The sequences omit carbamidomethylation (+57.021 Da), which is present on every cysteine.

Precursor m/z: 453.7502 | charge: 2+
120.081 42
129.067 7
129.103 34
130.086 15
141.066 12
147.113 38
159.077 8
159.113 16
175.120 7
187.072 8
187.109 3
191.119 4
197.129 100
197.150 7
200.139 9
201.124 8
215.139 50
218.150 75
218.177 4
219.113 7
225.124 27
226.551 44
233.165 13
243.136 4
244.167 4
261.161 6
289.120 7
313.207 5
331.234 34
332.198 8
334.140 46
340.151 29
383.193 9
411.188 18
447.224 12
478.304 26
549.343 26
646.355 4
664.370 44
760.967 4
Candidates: {"ELDAFIAK": "99%"}
Modified residues: none | Formula: C42H67N9O13 | Monoisotopic mass: 905.4858 Da | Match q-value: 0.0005 | Precursor neutral mass: 905.486 Da
Fragment annotation: [(120.081, "imm. F"), (129.103, "y(1)-H2O"), (130.086, "y(1)-NH3"), (147.113, "y(1)"), (159.077, "int DA-CO"), (187.072, "int DA"), (191.119, "int AF-CO"), (200.139, "y(2)-H2O"), (201.124, "y(2)-NH3"), (215.139, "a(2)"), (218.150, "y(2)"), (219.113, "int AF"), (225.124, "b(2)-H2O"), (233.165, "int FI-CO"), (243.136, "b(2)"), (261.161, "int FI"), (331.234, "y(3)"), (332.198, "int AFI"), (334.140, "int DAF"), (340.151, "b(3)-H2O"), (411.188, "b(4)-H2O"), (447.224, "int LDAF"), (478.304, "y(4)"), (549.343, "y(5)"), (646.355, "y(6)-H2O"), (664.370, "y(6)")]

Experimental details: The sample material stems from Fomitopsis pinicola. The protease here was trypsin. Which instrument? Orbitrap Exploris 480.